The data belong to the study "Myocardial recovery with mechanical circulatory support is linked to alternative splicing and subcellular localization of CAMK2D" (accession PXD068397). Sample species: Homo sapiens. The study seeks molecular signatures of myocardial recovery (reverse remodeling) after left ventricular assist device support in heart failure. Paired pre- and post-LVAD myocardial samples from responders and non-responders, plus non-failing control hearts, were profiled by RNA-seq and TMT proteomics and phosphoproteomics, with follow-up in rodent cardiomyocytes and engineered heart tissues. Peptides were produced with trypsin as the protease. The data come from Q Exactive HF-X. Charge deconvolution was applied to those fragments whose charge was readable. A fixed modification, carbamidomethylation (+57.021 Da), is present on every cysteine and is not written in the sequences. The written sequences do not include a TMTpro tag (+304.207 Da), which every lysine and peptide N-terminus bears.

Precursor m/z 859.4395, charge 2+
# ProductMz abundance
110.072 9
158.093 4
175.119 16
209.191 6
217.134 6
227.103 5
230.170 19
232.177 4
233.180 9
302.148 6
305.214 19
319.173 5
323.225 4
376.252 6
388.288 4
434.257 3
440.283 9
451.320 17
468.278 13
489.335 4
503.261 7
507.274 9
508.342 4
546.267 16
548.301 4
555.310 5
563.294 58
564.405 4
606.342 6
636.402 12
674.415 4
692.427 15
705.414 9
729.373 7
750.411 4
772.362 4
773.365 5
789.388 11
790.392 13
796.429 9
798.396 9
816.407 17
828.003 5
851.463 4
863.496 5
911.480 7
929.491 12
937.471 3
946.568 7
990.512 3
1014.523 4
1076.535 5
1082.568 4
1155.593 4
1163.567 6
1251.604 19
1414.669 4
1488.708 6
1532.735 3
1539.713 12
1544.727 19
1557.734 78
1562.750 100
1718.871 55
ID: YSSSSIPEPFGSR, 99%
Error: +0.1 ppm
Bond coverage: 9 of 12
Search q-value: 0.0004
Species: Homo sapiens
Precursor neutral mass: 1716.864 Da
Order not fixed by the main ion series: P7-E8, P9-F10, G11-S12
Fragment ions:
158.09: y1-NH3
175.12: y1
302.15: y3-NH3
305.21: whole tag
319.17: y3
440.28: a1
468.28: b1
546.27: y5-NH3
555.31: b2
563.29: y5
729.37: b4
772.36: y7-NH3
789.39: y7
798.40: b5-H2O
816.41: b5
911.48: b6-H2O
929.49: b6
1076.54: y10
1155.59: b8
1163.57: y11